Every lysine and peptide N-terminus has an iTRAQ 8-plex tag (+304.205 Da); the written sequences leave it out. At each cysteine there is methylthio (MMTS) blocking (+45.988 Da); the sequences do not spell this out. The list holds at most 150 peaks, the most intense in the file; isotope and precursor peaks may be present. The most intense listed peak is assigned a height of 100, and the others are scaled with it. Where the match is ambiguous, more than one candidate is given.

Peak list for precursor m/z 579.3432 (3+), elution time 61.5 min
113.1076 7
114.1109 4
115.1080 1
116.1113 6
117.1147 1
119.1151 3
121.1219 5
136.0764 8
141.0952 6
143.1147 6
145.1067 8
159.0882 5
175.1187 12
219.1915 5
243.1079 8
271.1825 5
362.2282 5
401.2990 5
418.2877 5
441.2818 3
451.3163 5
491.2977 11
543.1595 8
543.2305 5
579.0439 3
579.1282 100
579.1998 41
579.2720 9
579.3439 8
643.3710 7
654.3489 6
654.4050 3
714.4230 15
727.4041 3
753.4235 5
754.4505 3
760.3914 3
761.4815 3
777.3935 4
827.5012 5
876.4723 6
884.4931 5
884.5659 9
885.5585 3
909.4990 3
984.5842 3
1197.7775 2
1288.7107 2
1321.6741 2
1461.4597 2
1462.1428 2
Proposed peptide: WYVVGLAGNAILR [confident]
Modifications: only the fixed ones
Calculated monoisotopic mass: 1735.0088 Da
Precursor mass error: -0.6 ppm
Matched intensity: 29%
Cleavages seen: 6 of 12
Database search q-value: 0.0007
Protein's organism: Homo sapiens
Neutral mass: 1735.008 Da
Order taken from the database: V4-G5, A7-L12
Fragment annotation:
113.1076 tag reporter
114.1109 tag reporter
115.1080 tag reporter
116.1113 tag reporter
117.1147 tag reporter
119.1151 tag reporter
121.1219 tag reporter
136.0764 imm(Y)
159.0882 imm(W)
175.1187 y1
243.1079 internal AGN
491.2977 b1
579.3439 prec 3+
654.3489 b2
714.4230 y7
753.4235 b3
827.5012 y8
909.4990 b5

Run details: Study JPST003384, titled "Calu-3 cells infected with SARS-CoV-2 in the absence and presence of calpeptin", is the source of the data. Sample source (organism): Homo sapiens. Experimental condition: strain: Calu-3; material: cells. Protease for the digest: trypsin. Instrument: TripleTOF 5600.